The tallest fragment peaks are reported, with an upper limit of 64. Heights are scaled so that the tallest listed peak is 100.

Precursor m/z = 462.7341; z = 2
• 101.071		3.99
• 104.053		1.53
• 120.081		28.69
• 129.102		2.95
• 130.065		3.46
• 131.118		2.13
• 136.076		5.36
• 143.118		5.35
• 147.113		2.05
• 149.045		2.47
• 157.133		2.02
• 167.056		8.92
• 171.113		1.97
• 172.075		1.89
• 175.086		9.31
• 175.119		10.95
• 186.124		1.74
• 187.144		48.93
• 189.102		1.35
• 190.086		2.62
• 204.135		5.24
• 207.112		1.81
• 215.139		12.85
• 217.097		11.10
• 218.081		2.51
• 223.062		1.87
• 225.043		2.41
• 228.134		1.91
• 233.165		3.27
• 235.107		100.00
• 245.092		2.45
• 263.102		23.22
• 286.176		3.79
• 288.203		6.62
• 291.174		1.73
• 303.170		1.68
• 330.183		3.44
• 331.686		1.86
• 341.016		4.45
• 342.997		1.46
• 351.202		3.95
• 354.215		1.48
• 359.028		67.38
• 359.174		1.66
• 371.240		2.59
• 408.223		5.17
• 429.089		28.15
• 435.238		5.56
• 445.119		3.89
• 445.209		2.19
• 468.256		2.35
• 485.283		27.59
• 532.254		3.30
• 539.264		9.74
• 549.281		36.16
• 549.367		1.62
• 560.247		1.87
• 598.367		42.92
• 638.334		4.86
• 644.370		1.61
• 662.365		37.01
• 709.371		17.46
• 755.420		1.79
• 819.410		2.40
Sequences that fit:
#1 DFLNM[Oxidation]IR (confidence 99%)
Precursor error: +0.2 ppm; Cleavages seen: 5 of 6; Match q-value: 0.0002; Source protein: PX domain-containing protein (AXG93_115s1410, A0A176W754); Location: 533-539; Taxon: Marchantia polymorpha; Measured neutral mass: 923.454 Da
Identified fragments:
• 101.071		3.99 (unassigned)
• 104.053		1.53 (immonium M)
• 120.081		28.69 (immonium F)
• 129.102		2.95 (unassigned)
• 130.065		3.46 (unassigned)
• 131.118		2.13 (unassigned)
• 136.076		5.36 (unassigned)
• 143.118		5.35 (unassigned)
• 147.113		2.05 (unassigned)
• 149.045		2.47 (unassigned)
• 157.133		2.02 (unassigned)
• 167.056		8.92 (unassigned)
• 171.113		1.97 (unassigned)
• 172.075		1.89 (unassigned)
• 175.086		9.31 (unassigned)
• 175.119		10.95 (y1+)
• 186.124		1.74 (unassigned)
• 187.144		48.93 (unassigned)
• 189.102		1.35 (unassigned)
• 190.086		2.62 (unassigned)
• 204.135		5.24 (unassigned)
• 207.112		1.81 (unassigned)
• 215.139		12.85 (unassigned)
• 217.097		11.10 (unassigned)
• 218.081		2.51 (unassigned)
• 223.062		1.87 (unassigned)
• 225.043		2.41 (unassigned)
• 228.134		1.91 (unassigned)
• 233.165		3.27 (unassigned)
• 235.107		100.00 (a2+)
• 245.092		2.45 (b2-H2O+)
• 263.102		23.22 (b2+)
• 286.176		3.79 (unassigned)
• 288.203		6.62 (y2+)
• 291.174		1.73 (unassigned)
• 303.170		1.68 (unassigned)
• 330.183		3.44 (unassigned)
• 331.686		1.86 (y5++)
• 341.016		4.45 (unassigned)
• 342.997		1.46 (unassigned)
• 351.202		3.95 (unassigned)
• 354.215		1.48 (unassigned)
• 359.028		67.38 (unassigned)
• 359.174		1.66 (unassigned)
• 371.240		2.59 (y3-CH4SO+)
• 408.223		5.17 (unassigned)
• 429.089		28.15 (unassigned)
• 435.238		5.56 (y3+)
• 445.119		3.89 (unassigned)
• 445.209		2.19 (unassigned)
• 468.256		2.35 (unassigned)
• 485.283		27.59 (y4-CH4SO+)
• 532.254		3.30 (y4-NH3+)
• 539.264		9.74 (unassigned)
• 549.281		36.16 (y4+)
• 549.367		1.62 (unassigned)
• 560.247		1.87 (unassigned)
• 598.367		42.92 (y5-CH4SO+)
• 638.334		4.86 (unassigned)
• 644.370		1.61 (unassigned)
• 662.365		37.01 (y5+)
• 709.371		17.46 (unassigned)
• 755.420		1.79 (unassigned)
• 819.410		2.40 (unassigned)

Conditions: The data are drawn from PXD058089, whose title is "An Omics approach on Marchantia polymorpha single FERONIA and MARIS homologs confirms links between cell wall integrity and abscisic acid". The origin of the sample is Marchantia polymorpha. Sample conditions: run type: fraction series; material: thallus with rhizoids; pooled conditions: Tak-1, Tak-2, Mpfer-1, Mpmri-1; extract: strong cation exchange fractionation; fraction: SCX fraction 7. Proteolysis: trypsin. Instrument = Q Exactive Plus; fragmentation = HCD.